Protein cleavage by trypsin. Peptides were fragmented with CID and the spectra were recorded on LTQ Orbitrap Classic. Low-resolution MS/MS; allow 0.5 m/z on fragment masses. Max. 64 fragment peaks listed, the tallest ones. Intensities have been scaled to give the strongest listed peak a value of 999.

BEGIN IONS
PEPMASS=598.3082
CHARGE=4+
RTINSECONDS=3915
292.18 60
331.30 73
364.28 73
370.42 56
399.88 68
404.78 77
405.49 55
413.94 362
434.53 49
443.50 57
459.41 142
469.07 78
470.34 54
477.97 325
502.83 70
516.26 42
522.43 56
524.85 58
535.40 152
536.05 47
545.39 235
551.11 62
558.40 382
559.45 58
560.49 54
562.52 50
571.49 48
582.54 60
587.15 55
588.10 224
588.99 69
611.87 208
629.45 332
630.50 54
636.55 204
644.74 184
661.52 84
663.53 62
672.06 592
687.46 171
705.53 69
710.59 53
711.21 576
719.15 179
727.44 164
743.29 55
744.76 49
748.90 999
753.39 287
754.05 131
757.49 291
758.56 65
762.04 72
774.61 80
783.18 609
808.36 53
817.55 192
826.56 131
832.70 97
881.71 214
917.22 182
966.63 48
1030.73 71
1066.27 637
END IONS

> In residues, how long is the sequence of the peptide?
Its length is 21 residues.

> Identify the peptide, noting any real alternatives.
#1 LRAEEQVQDMAAYQQAVQALK, almost certain, 99%

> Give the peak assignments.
{"y3": 331.30, "y4": 459.41, "y5": 558.40, "y6": 629.45, "y7": 757.49, "y9(2+)": 524.85, "y12(2+)": 661.52, "y13(2+)": 719.15, "y14(2+)": 783.18, "y15(2+)": 832.70, "b4": 470.34, "b6": 727.44, "b6(2+)": 364.28, "b7": 826.56, "b7(2+)": 413.94, "b8(2+)": 477.97, "b9(2+)": 535.40, "b11(2+)": 636.55, "b12(2+)": 672.06, "b13(2+)": 753.39, "b14(2+)": 817.55, "b15(2+)": 881.71, "b16(2+)": 917.22, "b17(2+)": 966.63, "b19(2+)": 1066.27, "y5 iso1": 559.45, "y6 iso1": 630.50, "y7 iso1": 758.56}

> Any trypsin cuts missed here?
Number missed: 1, directly after R2.

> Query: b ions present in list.
b4, b6, b7, b8, b9, b11, b12, b13, b14, b15, b16, b17 and b19.

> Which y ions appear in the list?
y3, y4, y5, y6, y7, y9, y12, y13, y14 and y15.